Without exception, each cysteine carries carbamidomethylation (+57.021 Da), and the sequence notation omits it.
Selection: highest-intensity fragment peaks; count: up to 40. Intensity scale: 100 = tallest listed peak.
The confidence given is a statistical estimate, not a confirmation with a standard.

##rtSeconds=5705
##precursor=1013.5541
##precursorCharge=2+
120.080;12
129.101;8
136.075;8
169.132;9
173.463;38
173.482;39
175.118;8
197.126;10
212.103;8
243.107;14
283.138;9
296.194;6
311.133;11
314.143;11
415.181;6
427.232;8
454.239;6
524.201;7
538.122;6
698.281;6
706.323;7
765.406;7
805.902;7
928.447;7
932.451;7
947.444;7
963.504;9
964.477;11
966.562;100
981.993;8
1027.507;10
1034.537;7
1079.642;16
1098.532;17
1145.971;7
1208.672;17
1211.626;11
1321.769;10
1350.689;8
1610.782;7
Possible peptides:
  NQALDYLEIPPALTAAGIR, 90%
Modified residues: none
Calculated mass: 2025.0895 Da
Error: +2.1 ppm
Cleavages seen: 8 of 18
Measured neutral mass: 2025.094 Da
Order not fixed by the main ion series: N1-Q2, D5-Y6, P10-I18
Annotated peaks: y1 (175.118) | y10 (966.562) | y11 (1079.642) | y12 (1208.672) | y13 (1321.769) | b2 (243.107) | b3 (314.143) | b4 (427.232) | b8 (947.444) | immonium Y (136.075)

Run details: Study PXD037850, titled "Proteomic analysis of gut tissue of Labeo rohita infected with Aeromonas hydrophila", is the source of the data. The biological source of the sample is Labeo rohita. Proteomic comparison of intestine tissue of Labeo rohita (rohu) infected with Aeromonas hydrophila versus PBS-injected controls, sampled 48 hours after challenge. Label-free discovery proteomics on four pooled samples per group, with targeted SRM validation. Conditions of this sample: material: intestine tissue; treatment: vehicle (PBS injection); time: 48 hours post infection. Cleavage enzyme: trypsin. Instrument used: Orbitrap Fusion. Fragmentation used: HCD.